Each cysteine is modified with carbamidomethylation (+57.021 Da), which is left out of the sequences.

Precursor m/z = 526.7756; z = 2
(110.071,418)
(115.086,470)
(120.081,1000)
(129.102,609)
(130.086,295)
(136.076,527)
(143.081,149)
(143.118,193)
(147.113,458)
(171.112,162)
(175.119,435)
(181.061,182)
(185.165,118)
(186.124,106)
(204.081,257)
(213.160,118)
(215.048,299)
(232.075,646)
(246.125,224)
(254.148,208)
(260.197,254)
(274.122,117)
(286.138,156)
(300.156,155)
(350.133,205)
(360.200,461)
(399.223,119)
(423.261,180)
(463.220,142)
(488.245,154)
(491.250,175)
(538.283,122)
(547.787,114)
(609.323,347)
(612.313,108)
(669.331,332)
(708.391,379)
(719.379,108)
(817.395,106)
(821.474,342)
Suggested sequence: ACLVADYLK (very high, 99%)
Modified residues: only the fixed ones; Elemental formula: C47H77N11O14S; Precursor mass error: -0.5 ppm; Explained intensity: 48%; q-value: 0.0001; Taxon: Cupriavidus metallidurans; Residues whose order the peaks leave open: none
Peak assignments: 232.08 [b2]; 129.10 [y1-H2O]; 136.08 [immonium Y]; 147.11 [y1]; 708.39 [y6]; 609.32 [y5]; 821.47 [y7]; 130.09 [y1-NH3]; 204.08 [a2]; 260.20 [y2]; 350.13 [int. ADY]; 423.26 [y3]; 491.25 [y8++]; 286.14 [int. VAD]; 463.22 [int. ADYL]; 538.28 [y4]; 399.22 [int. LVAD]

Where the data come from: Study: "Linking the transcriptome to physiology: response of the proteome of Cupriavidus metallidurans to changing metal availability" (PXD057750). Sample origin: Cupriavidus metallidurans CH34. Sample conditions: medium: Tris-buffered mineral salt medium with sodium gluconate. Digestion enzyme: trypsin. The spectra come from Orbitrap Exploris 480, and fragmentation was by HCD.